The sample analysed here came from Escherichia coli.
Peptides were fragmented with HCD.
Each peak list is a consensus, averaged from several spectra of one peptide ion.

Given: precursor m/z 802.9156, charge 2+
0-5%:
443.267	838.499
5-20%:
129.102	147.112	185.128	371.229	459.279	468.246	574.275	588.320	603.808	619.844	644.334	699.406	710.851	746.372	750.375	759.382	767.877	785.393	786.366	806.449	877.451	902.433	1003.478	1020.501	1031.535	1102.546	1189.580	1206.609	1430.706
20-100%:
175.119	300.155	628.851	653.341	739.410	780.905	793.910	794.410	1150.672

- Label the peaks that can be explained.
  175.119 = y1; 459.279 = y3; 588.320 = y4; 1020.501 = y8; 1206.609 = y10; 603.808 = y10++; 653.341 = y11++; 710.851 = y12++; 746.372 = y13++; 185.128 = b2; 300.155 = b3; 1430.706 = b13; 902.433 = y7-NH3; 1003.478 = y8-NH3; 1102.546 = y9-NH3; 1189.580 = y10-NH3; 644.334 = y11-H2O++; 468.246 = b5-H2O; 793.910 = precursor-H2O++; 794.410 = precursor-NH3++

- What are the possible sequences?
  IADVSVTTTEEQRR 99%

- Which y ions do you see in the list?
  y1, y3, y4, y8, y10, y11, y12 and y13.

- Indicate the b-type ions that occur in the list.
  b2, b3 and b13.